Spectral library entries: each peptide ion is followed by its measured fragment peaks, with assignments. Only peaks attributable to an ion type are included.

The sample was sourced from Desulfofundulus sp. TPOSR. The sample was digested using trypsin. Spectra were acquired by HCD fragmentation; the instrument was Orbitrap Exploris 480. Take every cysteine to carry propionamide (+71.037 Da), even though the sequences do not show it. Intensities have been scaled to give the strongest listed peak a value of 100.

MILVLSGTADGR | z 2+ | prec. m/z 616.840
104.053 9 M immonium
175.120 12 y1
185.166 13 LV-CO internal
213.161 12 LV internal
217.138 62 a2
232.141 22 y2
245.133 68 b2
326.247 5 ILV internal
358.217 46 b3
388.701 4 y8^2+
429.289 7 a4
457.285 14 b4
576.274 27 y6
645.298 6 y7-H2O
663.308 73 y7
758.383 7 y8-H2O
776.394 100 y8
875.462 51 y9
988.548 45 y10
Estimated probability: 99%